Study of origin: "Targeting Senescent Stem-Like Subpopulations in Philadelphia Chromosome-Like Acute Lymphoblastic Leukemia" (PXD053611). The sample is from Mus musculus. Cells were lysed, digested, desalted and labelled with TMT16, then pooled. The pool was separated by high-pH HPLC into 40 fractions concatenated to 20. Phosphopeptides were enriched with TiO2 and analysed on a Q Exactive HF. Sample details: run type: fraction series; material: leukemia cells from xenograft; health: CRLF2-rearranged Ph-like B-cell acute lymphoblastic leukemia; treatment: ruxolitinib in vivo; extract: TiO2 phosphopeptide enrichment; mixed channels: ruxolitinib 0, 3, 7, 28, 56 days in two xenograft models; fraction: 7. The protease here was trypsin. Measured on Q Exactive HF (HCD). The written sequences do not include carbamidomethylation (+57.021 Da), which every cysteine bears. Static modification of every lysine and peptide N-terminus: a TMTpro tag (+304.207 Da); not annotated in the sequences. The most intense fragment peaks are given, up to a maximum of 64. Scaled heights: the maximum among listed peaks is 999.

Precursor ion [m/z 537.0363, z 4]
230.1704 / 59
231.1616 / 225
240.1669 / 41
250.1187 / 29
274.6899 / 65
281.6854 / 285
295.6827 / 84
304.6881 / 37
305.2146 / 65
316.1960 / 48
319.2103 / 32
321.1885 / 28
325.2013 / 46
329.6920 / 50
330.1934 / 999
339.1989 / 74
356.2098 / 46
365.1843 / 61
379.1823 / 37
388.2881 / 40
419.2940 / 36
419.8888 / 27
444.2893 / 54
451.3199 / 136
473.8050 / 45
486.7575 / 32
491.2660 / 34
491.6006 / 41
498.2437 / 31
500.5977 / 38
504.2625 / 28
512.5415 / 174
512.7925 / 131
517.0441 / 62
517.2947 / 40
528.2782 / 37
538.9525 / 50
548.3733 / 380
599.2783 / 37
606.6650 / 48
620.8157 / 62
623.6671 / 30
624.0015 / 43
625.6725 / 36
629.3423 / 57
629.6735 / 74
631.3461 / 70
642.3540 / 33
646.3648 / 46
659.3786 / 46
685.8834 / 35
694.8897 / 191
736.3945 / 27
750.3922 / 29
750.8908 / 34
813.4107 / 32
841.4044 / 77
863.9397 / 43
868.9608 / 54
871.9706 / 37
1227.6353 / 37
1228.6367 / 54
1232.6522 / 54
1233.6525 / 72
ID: RES[+79.9663]PSEERLEPK
Reliability: firm
Modifications: phosphorylation on S3
Calculated mass: 2144.1124 Da
Bond coverage: 7 of 11
Peaks accounted for: 231.1616 = b1 2+; 274.6899 = y2 2+; 295.6827 = b2 2+; 305.2146 = intact tag; 330.1934 = b3-H3PO4 2+; 379.1823 = b3 2+; 451.3199 = y1; 473.8050 = y5 2+; 486.7575 = b6-H3PO4 2+; 512.5415 = p-H3PO4 4+; 512.7925 = p-H3PO4 4+ M+1; 528.2782 = int EERL; 548.3733 = y2; 599.2783 = int PSEER; 646.3648 = y8 2+; 659.3786 = b3-H3PO4; 694.8897 = y9 2+; 750.3922 = b10-H3PO4 2+; 750.8908 = b10-H3PO4 2+ M+1